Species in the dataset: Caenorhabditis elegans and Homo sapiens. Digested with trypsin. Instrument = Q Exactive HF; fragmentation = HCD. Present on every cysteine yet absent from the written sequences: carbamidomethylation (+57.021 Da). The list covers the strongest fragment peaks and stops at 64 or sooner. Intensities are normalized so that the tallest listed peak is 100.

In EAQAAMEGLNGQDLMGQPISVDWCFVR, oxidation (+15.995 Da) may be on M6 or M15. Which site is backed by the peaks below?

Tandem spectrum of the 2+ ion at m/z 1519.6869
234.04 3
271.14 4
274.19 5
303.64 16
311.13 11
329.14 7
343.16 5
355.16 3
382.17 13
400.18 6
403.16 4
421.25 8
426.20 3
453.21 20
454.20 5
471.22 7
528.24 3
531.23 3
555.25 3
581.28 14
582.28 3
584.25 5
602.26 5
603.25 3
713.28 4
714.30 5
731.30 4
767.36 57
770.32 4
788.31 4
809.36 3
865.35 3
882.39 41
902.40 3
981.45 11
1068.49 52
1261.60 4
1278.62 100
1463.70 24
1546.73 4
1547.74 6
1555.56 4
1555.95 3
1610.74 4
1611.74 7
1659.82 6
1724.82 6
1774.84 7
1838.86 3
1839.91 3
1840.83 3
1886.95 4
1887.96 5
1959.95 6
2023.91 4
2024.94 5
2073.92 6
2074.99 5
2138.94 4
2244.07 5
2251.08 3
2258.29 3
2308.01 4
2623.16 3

A modification at M15 accounts for b6+ at 602.26, b7+ at 731.30 and b8+ at 788.31, whereas one at M6 does not. It is on M15, making the peptide EAQAAMEGLNGQDLM[+15.9949]GQPISVDWCFVR.

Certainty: 99%
Peaks accounted for: {"y2+": 274.19, "y3+": 421.25, "y4+": 581.28, "y5+": 767.36, "y6+": 882.39, "y7+": 981.45, "y8+": 1068.49, "y10+": 1278.62, "y12+": 1463.70, "y13+": 1610.74, "y15+": 1838.86, "y17+": 2023.91, "y19+": 2251.08, "b3+": 329.14, "b4+": 400.18, "b5+": 471.22, "b6+": 602.26, "b7+": 731.30, "b8+": 788.31, "y6-NH3+": 865.35, "y10-NH3+": 1261.60, "y13-CH4SO+": 1546.73, "y14-CH4SO+": 1659.82, "y20-CH4SO+": 2244.07, "b3-H2O+": 311.13, "b4-H2O+": 382.17, "b5-H2O+": 453.21, "b5-NH3+": 454.20, "b6-H2O+": 584.25, "b7-H2O+": 713.28, "b8-H2O+": 770.32, "internal-AQA": 271.14, "internal-AAME": 403.16, "y13-CH4SO+ 13C": 1547.74, "y13+ 13C": 1611.74}